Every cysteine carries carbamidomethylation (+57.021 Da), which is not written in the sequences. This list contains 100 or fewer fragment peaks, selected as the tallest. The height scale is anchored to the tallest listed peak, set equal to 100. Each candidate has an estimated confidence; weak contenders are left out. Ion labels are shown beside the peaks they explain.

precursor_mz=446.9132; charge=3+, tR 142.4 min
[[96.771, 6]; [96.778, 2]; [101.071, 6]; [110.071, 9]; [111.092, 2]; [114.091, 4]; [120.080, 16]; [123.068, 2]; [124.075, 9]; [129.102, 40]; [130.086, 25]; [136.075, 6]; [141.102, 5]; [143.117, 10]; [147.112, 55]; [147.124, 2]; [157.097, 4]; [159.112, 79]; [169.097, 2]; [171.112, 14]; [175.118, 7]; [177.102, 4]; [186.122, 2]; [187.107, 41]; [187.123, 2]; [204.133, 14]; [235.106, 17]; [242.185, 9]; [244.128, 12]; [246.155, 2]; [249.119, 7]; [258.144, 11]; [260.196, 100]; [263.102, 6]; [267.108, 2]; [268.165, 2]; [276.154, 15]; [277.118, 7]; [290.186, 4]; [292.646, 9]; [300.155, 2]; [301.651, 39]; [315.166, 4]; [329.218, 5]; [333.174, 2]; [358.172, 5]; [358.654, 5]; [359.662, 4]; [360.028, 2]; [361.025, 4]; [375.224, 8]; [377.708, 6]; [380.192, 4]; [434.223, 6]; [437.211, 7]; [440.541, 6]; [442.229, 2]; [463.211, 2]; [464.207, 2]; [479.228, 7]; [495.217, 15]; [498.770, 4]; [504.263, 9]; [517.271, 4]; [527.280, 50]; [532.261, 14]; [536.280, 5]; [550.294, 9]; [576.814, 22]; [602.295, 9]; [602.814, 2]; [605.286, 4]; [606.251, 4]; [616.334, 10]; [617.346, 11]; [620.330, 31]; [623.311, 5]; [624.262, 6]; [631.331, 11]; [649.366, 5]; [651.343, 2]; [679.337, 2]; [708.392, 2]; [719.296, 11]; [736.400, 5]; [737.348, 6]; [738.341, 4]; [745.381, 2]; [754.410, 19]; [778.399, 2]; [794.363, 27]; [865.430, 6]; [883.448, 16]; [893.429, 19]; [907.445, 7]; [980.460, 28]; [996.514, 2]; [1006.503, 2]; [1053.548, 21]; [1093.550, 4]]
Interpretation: none found
Measured neutral mass: 1337.718 Da

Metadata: Experimental condition: organism: Synechococcus; treatment: cyanophage infection. Protease: trypsin. Acquisition details: instrument Q Exactive, fragmentation HCD.